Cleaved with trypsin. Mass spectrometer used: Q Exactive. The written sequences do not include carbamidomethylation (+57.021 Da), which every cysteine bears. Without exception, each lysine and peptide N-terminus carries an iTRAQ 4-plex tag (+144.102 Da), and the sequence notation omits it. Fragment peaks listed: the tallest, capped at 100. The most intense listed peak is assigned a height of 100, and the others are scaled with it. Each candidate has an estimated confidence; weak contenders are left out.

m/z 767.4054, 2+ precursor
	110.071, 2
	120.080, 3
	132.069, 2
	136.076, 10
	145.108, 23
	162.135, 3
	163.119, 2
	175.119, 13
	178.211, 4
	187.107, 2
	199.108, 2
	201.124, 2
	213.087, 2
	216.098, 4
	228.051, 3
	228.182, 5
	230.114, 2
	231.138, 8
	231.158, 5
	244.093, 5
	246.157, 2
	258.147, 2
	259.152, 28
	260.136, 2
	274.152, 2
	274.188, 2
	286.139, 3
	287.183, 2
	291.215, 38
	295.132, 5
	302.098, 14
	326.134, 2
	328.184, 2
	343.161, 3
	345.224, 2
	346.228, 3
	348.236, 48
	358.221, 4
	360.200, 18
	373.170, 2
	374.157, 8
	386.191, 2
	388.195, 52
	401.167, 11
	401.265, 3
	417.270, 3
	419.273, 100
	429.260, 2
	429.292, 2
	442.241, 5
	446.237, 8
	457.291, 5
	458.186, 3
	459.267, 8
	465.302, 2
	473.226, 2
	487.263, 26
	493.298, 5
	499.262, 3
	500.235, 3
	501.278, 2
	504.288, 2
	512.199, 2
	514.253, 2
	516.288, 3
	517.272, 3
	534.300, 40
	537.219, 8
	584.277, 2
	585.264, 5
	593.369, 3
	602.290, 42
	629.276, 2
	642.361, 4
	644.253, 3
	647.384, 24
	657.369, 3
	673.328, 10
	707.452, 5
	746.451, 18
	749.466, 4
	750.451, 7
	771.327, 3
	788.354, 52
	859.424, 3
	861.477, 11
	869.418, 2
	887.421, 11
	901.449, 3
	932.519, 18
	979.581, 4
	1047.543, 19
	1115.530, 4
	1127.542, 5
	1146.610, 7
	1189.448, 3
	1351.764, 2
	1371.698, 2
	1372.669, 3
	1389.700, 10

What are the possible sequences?
NEVDADVIN[+0.9840]AGK [firm]

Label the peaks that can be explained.
145.108: tag ion, 231.158: a1, 244.093: int(N[+0.9840]AG), 259.152: b1, 274.188: y1-NH3, 286.139: int(VDA), 291.215: y1, 302.098: int(DAD), 328.184: int(DVI), 348.236: y2, 360.200: a2, 388.195: b2, 401.167: int(VDAD), 401.265: y3-H2O, 419.273: y3, 459.267: a3, 487.263: b3, 516.288: y4-H2O, 517.272: y4-NH3, 534.300: y4, 584.277: b4-H2O, 585.264: b4-NH3, 602.290: b4, 647.384: y5, 673.328: b5, 746.451: y6, 771.327: b6-NH3, 788.354: b6, 859.424: a7, 861.477: y7, 869.418: b7-H2O, 887.421: b7, 932.519: y8, 1047.543: y9, 1115.530: b9, 1146.610: y10

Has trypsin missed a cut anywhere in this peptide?
None present.

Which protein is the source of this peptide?
Succinyl-CoA:3-ketoacid coenzyme A transferase 2A, mitochondrial (Oxct2a, Q9JJN4), residues 355 to 366; number of other genes with the same peptide: 1.

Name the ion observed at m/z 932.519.
m/z 932.519: y8, the last 8 residues (ADVINAGK), charge 1+.